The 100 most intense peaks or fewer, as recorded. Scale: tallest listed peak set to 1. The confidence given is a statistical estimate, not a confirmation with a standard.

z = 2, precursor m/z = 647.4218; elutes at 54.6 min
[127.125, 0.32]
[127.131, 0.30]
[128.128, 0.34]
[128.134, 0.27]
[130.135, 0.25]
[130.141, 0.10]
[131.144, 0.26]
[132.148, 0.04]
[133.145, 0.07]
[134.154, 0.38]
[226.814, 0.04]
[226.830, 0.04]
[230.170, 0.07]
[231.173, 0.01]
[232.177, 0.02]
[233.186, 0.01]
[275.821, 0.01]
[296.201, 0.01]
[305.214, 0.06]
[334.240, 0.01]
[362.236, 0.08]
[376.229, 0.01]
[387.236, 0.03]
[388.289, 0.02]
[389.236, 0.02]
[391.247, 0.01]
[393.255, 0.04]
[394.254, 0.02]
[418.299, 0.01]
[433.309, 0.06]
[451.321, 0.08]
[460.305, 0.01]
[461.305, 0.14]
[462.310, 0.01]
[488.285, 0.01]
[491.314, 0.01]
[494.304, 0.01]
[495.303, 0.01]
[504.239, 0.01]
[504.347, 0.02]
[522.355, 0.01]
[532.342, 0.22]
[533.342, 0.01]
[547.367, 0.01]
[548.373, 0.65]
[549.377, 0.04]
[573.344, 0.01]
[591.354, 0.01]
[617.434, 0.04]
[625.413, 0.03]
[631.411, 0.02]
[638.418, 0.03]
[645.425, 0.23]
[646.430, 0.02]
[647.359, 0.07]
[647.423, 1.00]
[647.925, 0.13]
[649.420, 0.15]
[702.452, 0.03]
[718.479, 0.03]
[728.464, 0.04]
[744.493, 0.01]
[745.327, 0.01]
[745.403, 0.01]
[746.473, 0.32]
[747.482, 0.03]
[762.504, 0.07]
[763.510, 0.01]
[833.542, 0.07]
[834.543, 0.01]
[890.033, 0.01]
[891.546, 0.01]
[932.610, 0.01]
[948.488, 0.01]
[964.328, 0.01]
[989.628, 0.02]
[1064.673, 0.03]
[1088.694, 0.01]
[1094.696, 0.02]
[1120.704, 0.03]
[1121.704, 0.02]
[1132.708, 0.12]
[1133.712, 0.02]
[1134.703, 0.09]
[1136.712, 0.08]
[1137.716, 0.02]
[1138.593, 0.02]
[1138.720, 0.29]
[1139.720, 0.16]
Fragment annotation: 451.32: y1; 548.37: y2; 649.42: y3; 762.50: y4; 833.54: y5; 932.61: y6; 362.24: b1; 461.31: b2; 532.34: b3; 645.43: b4; 746.47: b5; 631.41: y3-H2O; 744.49: y4-H2O; 728.46: b5-H2O; 334.24: a1; 433.31: a2; 504.35: a3; 617.43: a4; 718.48: a5; 638.42: precursor-H2O^2+; 647.42: precursor^2+; 305.21: cleaved tag; 127.13: reporter; 127.13: reporter; 128.13: reporter; 128.13: reporter; 130.14: reporter; 130.14: reporter; 131.14: reporter; 132.15: reporter; 133.15: reporter; 134.15: reporter; 462.31: b2 isotope; 533.34: b3 isotope; 549.38: y2 isotope; 646.43: b4 isotope; 647.93: precursor^2+ isotope; 747.48: b5 isotope; 763.51: y4 isotope; 834.54: y5 isotope
Assignment: [+304.2071]-GVALTPK[+304.2071] 0.99
Elemental formula: C47[13C]14H106N10[15N]4O15 | Precursor mass error: -1.8 ppm | Cleavages seen: 6 of 6 | Observed mass: 1292.829 Da | Order not shown by the fragments: none

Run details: The digesting enzyme was trypsin. Mass spectrometer: Orbitrap Fusion Lumos.